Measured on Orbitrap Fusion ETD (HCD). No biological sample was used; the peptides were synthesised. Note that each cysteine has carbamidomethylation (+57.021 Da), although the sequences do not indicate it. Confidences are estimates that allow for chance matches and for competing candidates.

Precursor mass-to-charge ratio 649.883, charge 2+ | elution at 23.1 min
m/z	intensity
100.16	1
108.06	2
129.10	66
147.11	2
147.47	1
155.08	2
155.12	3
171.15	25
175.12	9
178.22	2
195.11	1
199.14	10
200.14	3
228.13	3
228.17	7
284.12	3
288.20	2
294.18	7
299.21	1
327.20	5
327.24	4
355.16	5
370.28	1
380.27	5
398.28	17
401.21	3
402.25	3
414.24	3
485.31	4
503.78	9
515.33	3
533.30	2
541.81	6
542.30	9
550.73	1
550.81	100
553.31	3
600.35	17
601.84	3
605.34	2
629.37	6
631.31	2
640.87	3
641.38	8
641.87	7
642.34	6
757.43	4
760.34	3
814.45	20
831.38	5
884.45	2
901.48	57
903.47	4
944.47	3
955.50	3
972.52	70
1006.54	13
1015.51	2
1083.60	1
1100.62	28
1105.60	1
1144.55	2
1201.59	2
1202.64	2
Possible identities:
1. VVKASGQNLNLR, probability 0.99
PTMs: none
Calculated monoisotopic mass: 1297.7466 Da
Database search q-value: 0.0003
Observed mass: 1297.751 Da
Specificity: one end was not made by the enzyme
Identified fragments: y1 = 175.12; y2 = 288.20; y3 = 402.25; y4 = 515.33; y5 = 629.37; y6 = 757.43; y7 = 814.45; y8 = 901.48; y9 = 972.52; y10 = 1100.62; y10++ = 550.81; y11++ = 600.35; b2 = 199.14; b3 = 327.24; b4 = 398.28; b5 = 485.31; y8-NH3 = 884.45; y9-NH3 = 955.50; y10-NH3 = 1083.60; y10-H2O++ = 541.81; y10-NH3++ = 542.30; b4-H2O = 380.27; a2 = 171.15; a4 = 370.28; p-H2O++ = 640.87; int(KA) = 200.14; int(NL) = 228.13; int(VK) = 228.17; int(VKA) = 299.21